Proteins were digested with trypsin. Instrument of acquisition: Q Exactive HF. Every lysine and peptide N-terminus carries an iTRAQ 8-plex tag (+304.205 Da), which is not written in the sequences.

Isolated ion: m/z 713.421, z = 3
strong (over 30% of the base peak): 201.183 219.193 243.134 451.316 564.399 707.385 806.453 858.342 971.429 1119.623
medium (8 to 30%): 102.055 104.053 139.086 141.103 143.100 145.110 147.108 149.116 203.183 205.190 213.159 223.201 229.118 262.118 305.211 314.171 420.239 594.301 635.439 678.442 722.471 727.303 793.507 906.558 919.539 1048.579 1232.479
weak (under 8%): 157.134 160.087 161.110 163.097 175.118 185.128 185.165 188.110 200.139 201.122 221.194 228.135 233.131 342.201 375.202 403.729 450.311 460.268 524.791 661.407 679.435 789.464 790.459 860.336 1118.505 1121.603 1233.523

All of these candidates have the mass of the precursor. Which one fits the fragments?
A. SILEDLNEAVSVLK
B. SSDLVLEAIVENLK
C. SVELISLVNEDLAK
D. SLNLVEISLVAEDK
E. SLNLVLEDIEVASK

B fits best.

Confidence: very high, 99%
Matched peaks: y1 +K at 451.316, y2 +L at 564.399, y3 +N at 678.442, y5 +VE at 906.558, b3 +SSD at 594.301, b4 +L at 707.385, b5 +V at 806.453, b6 +L at 919.539, b7 +E at 1048.579, b8 +A at 1119.623, y4-NH3 at 790.459, internal AI-CO at 157.134, internal AI at 185.128, internal LV-CO at 185.165, internal NL-CO at 200.139, internal DL-CO at 201.122, internal LV at 213.159, internal NL at 228.135, internal DL at 229.118, internal LE at 243.134, internal LEA at 314.171, internal VLE at 342.201, imm E at 102.055, tag ion at 305.211